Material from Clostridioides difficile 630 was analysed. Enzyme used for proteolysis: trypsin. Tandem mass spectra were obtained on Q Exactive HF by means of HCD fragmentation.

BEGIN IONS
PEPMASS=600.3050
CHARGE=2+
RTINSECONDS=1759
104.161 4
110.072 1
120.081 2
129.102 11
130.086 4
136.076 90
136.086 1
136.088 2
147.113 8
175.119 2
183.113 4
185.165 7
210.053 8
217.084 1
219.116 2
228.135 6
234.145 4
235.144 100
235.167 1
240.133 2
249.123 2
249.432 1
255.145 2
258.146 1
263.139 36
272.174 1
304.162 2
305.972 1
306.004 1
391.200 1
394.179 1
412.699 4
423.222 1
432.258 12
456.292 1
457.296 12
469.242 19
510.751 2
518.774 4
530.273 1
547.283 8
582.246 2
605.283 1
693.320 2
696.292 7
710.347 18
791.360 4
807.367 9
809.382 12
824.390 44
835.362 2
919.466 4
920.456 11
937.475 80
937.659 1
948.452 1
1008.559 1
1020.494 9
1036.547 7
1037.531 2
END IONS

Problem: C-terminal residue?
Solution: Lysine (K).

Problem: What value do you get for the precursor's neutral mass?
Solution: Result 1198.595 Da; calc: (m/z − 1.00728) × 2.

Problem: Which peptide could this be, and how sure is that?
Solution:
1. YVLNYDREK (prob. 0.99)

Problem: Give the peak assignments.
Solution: y1-18 (129.102), y1-17 (130.086), imm(Y) (136.076), y1 (147.113), internal LN (228.135), a2 (235.144), y2-18 (258.146), b2 (263.139), internal LNY (391.200), y6^2+ (412.699), y3 (432.258), y7^2+ (469.242), y8^2+ (518.774), y4 (547.283), y5-17 (693.320), y5 (710.347), y6-17 (807.367), y6 (824.390), y7-18 (919.466), y7-17 (920.456), y7 (937.475), y8 (1036.547)

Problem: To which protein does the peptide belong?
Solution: Probable glycine dehydrogenase (decarboxylating) subunit 2 (gcvPB, Q186L4), residues 310 to 318.

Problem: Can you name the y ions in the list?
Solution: y1, y3, y4, y5, y6, y7 and y8.

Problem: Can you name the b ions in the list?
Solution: b2.

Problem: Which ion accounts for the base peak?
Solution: The signal at m/z 235.144 is annotated a2: the first 2 residues (YV), charge 1+, minus CO.